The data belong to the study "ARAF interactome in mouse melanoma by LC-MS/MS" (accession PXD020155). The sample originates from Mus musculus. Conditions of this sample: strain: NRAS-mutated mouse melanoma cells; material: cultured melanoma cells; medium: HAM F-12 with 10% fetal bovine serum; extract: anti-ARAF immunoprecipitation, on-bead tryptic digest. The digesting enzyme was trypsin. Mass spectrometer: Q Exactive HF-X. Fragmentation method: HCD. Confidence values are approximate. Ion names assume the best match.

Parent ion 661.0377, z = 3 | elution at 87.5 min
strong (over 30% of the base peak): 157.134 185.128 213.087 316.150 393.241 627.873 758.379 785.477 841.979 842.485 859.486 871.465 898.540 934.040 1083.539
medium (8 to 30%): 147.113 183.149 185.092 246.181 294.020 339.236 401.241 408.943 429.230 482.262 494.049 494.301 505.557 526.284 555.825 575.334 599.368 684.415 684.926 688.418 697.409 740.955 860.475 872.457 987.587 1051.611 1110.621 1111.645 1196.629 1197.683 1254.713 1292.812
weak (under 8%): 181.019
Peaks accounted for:
  147.113 y1+
  575.334 y5+
  688.418 y6+
  785.477 y7+
  393.241 y7++
  1110.621 y10+
  555.825 y10++
  758.379 b7+
  871.465 b8+
  1083.539 b10+
  1196.629 b11+
  859.486 y15-H2O++
  316.150 internal-LSD
  526.284 internal-PLSDL
Candidates:
#1 GTSQRLDLPDLPLSDLLK, 90%
Mods: none
Molecular formula: C87H149N23O29
Calculated mass: 1980.0892 Da
Mass error: +1.1 ppm
Bond coverage: 7 of 17
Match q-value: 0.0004
Protein: Cytospin-B (Specc1, Q5SXY1)
Location: 880-897
Protein's organism: Mus musculus
Residues whose order the peaks leave open: G1-D7, P9-D10, S14-L17